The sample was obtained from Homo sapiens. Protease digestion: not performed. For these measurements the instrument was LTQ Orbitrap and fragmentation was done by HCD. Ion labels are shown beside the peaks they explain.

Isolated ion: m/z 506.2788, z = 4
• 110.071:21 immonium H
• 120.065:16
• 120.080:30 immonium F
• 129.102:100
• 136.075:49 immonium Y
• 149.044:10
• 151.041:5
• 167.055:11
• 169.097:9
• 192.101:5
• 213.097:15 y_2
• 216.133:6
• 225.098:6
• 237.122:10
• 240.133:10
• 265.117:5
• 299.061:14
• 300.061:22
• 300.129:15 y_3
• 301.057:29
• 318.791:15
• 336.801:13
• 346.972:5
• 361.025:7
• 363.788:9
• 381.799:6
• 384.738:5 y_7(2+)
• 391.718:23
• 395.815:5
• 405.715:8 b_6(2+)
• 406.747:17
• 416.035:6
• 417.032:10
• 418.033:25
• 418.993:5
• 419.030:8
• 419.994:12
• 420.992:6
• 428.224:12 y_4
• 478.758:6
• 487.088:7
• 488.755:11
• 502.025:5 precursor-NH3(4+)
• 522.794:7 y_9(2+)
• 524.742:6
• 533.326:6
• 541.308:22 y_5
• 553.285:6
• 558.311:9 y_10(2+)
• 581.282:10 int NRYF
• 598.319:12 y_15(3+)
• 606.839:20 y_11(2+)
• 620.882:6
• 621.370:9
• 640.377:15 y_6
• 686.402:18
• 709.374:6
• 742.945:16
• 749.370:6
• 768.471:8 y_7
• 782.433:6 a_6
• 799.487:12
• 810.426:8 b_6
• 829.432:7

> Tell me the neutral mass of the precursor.
From (m/z − 1.00728) × 4 we get 2021.086 Da.

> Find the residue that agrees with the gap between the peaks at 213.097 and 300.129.
That is a gap of 87.032, so it matches serine (S) (residue mass 87.032).

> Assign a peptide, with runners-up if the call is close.
* TKNRYFPAFEKVLKSHG, probability 98%

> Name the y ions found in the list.
y2, y3, y4, y5, y6, y7, y9, y10, y11 and y15.

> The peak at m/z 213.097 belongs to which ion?
m/z 213.097 is identified as y_2, representing the last 2 residues (HG), charge 1+.

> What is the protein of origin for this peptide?
Glutathione S-transferase A2 (GSTA2, P09210), residues 128 to 144.